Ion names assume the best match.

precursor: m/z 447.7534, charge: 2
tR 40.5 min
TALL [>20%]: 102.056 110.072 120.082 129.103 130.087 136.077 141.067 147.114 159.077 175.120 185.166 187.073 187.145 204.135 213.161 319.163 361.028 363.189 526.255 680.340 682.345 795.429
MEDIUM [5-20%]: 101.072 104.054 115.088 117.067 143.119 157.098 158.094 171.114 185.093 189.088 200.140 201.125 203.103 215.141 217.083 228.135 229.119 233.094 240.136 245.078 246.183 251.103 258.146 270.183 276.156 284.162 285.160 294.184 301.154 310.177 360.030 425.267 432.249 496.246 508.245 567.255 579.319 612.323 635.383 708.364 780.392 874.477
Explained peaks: a2 (185.17), y1-H2O (129.10), y6 (682.35), y1 (147.11), imm. Y (136.08), y3 (363.19), y1-NH3 (130.09), y4 (526.26), y7 (795.43), b2 (213.16), imm. E (102.06), y2-H2O (258.15), y2 (276.16), b3 (270.18), y4-H2O (508.25)
Leading candidate: VLGVYSEK
ID confidence: 0.99
Chemical formula: C41H67N9O13
Theoretical neutral mass: 893.4858 Da
Mass error: +7.2 ppm
Matched intensity: 44%
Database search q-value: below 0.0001
Protein match: Anthranilate phosphoribosyltransferase (TRP4, A0A1D8PMR2)
Protein positions: 205-212
Measured neutral mass: 893.492 Da

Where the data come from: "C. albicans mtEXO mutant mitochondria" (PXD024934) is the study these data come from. Origin (species): Candida albicans. Sample conditions: material: isolated mitochondria; extract: FASP trypsin digest. The sample was digested using trypsin. How were the spectra acquired? On LTQ Orbitrap Elite, using HCD.